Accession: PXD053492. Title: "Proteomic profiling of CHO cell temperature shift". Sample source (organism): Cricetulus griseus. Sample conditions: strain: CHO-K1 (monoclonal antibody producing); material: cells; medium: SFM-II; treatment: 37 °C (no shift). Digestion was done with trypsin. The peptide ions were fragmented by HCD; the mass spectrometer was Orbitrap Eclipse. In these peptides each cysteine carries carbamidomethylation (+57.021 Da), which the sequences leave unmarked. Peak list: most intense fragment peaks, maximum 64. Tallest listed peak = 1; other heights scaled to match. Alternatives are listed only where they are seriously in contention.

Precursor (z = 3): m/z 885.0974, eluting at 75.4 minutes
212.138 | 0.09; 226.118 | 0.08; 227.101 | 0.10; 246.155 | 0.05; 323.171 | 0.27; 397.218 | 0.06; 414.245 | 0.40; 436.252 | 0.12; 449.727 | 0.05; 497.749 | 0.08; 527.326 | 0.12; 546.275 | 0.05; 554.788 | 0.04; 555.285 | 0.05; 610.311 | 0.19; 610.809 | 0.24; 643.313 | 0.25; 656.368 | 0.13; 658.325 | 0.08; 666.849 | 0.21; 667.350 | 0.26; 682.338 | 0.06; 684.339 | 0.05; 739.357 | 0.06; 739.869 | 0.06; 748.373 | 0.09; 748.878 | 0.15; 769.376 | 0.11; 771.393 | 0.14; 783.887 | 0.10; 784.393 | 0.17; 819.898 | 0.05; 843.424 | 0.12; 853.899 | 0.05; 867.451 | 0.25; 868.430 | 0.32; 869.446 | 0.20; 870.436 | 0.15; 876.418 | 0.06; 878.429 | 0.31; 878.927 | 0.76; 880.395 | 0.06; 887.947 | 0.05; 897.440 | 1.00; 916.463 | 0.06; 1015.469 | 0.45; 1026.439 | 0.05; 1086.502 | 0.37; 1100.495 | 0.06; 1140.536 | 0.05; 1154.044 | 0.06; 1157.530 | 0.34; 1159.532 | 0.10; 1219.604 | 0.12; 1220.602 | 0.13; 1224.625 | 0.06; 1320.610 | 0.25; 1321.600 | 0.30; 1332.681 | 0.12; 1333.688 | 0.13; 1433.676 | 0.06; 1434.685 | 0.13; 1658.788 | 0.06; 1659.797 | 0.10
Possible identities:
* IRGPEESQPPQLYAADEDELPAAR isolated at M+1 (90%)
Elemental formula: C114H178N32O41
Species: Cricetulus griseus
Order not shown by the fragments: I1-E6, D16-E17, P21-A22, A23-R24
Peak identities: 226.118: internal-QP; 227.101: internal-PE; 246.155: y2+; 323.171: internal-QPP; 397.218: y4-NH3+; 414.245: y4+; 436.252: internal-PPQL; 497.749: b9++; 527.326: y5+; 546.275: b10++; 610.311: b11++; 610.809: b11++ isotope; 656.368: y6+; 658.325: b12-NH3++; 666.849: b12++; 667.350: b12++ isotope; 682.338: b6+; 739.357: b13-H2O++; 739.869: b13-NH3++; 748.373: b13++; 748.878: b13++ isotope; 769.376: b7+; 771.393: y7+; 783.887: b14++; 784.393: b14++ isotope; 868.430: b16-NH3++; 869.446: a8+; 878.429: y16++; 878.927: y16++ isotope; 880.395: b8-NH3+; 897.440: b8+; 1015.469: y9+; 1086.502: y10+; 1157.530: y11+; 1159.532: b21-H2O++; 1219.604: b11+; 1220.602: b11+ isotope; 1320.610: y12+; 1332.681: b12+; 1333.688: b12+ isotope; 1433.676: y13+; 1434.685: y13+ isotope; 1658.788: y15+; 1659.797: y15+ isotope